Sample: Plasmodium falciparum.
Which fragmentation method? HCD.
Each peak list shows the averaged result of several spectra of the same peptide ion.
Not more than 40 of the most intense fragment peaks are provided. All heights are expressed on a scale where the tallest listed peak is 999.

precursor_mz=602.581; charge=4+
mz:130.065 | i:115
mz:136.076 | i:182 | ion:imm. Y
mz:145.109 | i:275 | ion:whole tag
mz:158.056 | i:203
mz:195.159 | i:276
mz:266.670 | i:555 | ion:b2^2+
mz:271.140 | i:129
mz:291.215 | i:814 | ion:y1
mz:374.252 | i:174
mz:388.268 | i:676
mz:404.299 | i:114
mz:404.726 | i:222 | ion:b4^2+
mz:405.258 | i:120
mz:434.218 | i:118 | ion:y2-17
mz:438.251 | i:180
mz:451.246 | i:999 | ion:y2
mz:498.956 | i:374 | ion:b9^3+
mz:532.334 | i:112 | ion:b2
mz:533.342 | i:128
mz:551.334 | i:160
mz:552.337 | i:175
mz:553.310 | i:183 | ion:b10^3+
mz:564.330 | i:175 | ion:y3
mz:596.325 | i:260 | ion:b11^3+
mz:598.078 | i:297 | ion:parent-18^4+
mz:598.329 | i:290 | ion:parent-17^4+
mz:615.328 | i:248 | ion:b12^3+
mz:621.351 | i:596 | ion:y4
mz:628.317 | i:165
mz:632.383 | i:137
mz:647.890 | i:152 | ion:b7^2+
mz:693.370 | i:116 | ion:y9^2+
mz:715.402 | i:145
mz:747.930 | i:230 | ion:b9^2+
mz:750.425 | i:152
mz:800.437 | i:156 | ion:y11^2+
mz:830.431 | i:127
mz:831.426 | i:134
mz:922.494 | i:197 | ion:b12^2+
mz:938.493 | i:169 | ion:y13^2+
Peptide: [iTRAQ4plex]-K[iTRAQ4plex]DFETLK[iTRAQ4plex]AEYEGLC[Carbamidomethyl]K[iTRAQ4plex]
Reliability: confident
Could also be: none found
Explained intensity: 67%
Order not shown by the fragments: K1-D2, F3-E4, T5-L6, A8-E9